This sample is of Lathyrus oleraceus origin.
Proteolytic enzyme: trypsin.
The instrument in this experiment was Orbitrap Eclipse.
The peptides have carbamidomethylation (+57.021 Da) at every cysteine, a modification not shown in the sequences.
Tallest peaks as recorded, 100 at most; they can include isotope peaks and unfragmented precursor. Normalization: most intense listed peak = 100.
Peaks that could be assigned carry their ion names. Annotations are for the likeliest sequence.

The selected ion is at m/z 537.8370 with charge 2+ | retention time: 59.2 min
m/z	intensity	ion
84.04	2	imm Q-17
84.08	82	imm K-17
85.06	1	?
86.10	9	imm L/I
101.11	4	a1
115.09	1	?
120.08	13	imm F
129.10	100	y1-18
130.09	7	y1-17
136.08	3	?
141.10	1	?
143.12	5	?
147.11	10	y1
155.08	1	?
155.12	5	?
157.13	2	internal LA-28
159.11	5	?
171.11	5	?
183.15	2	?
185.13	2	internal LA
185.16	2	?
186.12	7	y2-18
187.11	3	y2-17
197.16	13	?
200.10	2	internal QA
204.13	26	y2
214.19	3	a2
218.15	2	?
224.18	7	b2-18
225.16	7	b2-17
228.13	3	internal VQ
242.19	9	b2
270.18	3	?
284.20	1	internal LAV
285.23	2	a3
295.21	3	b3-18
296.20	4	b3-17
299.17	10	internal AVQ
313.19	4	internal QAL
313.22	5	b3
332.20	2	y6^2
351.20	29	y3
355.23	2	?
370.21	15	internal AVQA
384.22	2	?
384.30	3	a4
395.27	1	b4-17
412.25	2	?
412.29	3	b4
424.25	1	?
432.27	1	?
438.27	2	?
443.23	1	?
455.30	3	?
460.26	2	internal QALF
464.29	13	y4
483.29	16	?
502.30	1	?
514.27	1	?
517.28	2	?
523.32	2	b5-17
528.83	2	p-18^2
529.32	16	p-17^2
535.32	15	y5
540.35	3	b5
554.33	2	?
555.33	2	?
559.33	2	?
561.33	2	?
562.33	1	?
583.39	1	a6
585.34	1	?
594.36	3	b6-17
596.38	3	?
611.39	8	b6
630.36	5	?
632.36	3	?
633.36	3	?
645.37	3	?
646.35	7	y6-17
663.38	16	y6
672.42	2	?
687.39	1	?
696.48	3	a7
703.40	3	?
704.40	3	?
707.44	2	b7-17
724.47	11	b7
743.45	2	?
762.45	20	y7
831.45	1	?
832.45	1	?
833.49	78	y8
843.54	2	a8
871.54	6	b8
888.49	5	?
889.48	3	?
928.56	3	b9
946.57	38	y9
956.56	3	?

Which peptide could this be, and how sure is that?
KLAVQALFGK
Match probability: 99%
Probable second peptide in the scan: VAVIGGGPAGGAAAETLAK (3+), giving b2 171.11, y2 218.15, b3 270.18, b7 554.33, y5 561.33, y6 632.36, y7 703.40, y9 831.45